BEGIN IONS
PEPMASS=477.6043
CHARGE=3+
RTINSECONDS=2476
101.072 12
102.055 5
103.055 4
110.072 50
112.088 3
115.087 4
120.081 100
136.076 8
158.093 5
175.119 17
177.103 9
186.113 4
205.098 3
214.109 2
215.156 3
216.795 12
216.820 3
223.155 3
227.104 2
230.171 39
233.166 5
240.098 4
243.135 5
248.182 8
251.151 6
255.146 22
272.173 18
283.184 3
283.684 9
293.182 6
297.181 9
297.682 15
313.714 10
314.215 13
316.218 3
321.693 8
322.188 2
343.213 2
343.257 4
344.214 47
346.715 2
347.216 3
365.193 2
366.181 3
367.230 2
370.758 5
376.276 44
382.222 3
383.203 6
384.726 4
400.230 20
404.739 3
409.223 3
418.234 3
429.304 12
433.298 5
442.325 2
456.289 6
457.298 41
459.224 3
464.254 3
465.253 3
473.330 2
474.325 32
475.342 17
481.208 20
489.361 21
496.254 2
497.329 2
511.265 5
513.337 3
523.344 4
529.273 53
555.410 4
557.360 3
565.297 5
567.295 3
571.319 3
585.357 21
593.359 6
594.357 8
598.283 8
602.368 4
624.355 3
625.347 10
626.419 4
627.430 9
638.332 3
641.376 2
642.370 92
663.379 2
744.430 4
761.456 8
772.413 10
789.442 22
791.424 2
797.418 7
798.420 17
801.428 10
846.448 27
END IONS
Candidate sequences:
#1 [+229.1629]-NLQGFLEQPR, 99%
Modifications: a TMT 6/10/11-plex tag on the N-terminus
Formula: C61[13C]4H104N17[15N]O18
Calculated monoisotopic mass: 1429.7881 Da
Precursor mass error: +2.1 ppm
Share of listed intensity explained: 47%
Precursor neutral mass: 1429.791 Da
Residues the ladder does not order: G4-F5
Fragment ions:
- 101.072: imm Q
- 102.055: imm E
- 112.088: imm R-NH3
- 120.081: imm F
- 158.093: y1-NH3
- 175.119: y1
- 177.103: int GF-CO
- 205.098: int GF
- 230.171: cleaved tag
- 243.135: int LE
- 255.146: y2-NH3
- 272.173: y2
- 316.218: a1
- 344.214: b1
- 382.222: y3-H2O
- 383.203: y3-NH3
- 400.230: y3
- 429.304: a2
- 457.298: b2
- 511.265: y4-H2O
- 529.273: y4
- 557.360: a3
- 585.357: b3
- 625.347: b4-NH3
- 761.456: a5
- 772.413: b5-NH3
- 789.442: b5
- 846.448: y7

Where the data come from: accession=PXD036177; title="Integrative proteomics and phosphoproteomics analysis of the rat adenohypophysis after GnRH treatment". Sample source (organism): Rattus norvegicus. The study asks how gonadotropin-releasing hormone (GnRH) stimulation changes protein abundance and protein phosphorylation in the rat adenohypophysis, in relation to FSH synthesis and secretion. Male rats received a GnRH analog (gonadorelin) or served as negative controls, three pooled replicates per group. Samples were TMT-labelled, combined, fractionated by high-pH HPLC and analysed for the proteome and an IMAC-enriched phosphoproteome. Sample conditions: material: adenohypophysis; multiplexed conditions: negative control and GnRH (gonadorelin) treated. Proteolysis: trypsin. Tandem mass spectra were obtained on Q Exactive HF by means of HCD fragmentation.